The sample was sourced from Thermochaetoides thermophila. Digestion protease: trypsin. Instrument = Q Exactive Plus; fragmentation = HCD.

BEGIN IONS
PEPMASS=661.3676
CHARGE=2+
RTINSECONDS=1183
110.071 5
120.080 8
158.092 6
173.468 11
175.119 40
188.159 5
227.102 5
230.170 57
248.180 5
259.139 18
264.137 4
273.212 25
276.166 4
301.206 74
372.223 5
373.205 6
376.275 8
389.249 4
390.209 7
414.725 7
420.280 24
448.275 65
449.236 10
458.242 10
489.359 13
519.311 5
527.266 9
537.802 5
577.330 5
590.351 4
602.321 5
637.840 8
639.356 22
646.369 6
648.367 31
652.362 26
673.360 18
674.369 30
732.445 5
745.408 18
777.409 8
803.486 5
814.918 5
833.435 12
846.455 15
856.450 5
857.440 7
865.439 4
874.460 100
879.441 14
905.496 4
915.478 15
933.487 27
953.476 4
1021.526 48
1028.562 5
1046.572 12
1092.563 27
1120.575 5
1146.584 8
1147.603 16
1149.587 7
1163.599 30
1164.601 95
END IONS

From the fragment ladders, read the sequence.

For the precursor at m/z 661.3676 in charge state 2+, the neutral mass is 1320.721 Da.

Beginning at water plus a proton (19.018), read the y ions from the C-terminus:
y1 175.119: +156.101 = R
y2 276.166: +101.047 = T
y3 389.249: +113.083 = L/I
y5 577.330: +188.081 = perhaps G + M, or S + T (order unknown)
y6 648.367: +71.037 = A
y7 777.409: +129.042 = E
y8 874.460: +97.051 = P
y9 1021.526: +147.066 = F
Beyond the last y ion, up to the whole peptide (MH+): 300.20 = A with the terminal +229.16

We read the b series from the N-terminus, starting from a proton (1.007):
b1 301.206: +300.199 = A with the terminal +229.16
b2 448.275: +147.069 = F
b4 674.369: +226.094 = perhaps E + P (order unknown)
b5 745.408: +71.039 = A
b6 846.455: +101.047 = T
b7 933.487: +87.032 = S
b8 1046.572: +113.085 = L/I
What remains between the final b ion and the whole peptide (MH+, less water)? 257.15 = perhaps R + T (order unknown)

The spectrum is assigned to (tmt)-AFPEATSLTR, calculated mass 1320.724 Da. Note that the steps do not separate L from I.

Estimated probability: 99%
Marked peaks:
ion	m/z
y1	175.119
y2	276.166
y3	389.249
y5	577.330
y6	648.367
y7	777.409
y8	874.460
y9	1021.526
b1	301.206
b2	448.275
b4	674.369
b5	745.408
b6	846.455
b7	933.487
b8	1046.572
y1-NH3	158.092
y2-NH3	259.139
y3-NH3	372.223
y8-H2O	856.450
y8-NH3	857.440
b7-H2O	915.478
b8-H2O	1028.562
a1	273.212
a2	420.280
a7	905.496
prec-H2O 2+	652.362
internal PE	227.102
internal ATSL	373.205
F immonium	120.080
cleaved tag	230.170
Looks chimeric with: (tmt)-AFAAGADIK(tmt)/2 at m/z 661.40, with y1 376.275, y2 489.359, b3 519.311, b4 590.351, y5 732.445, y6 803.486, b7 833.435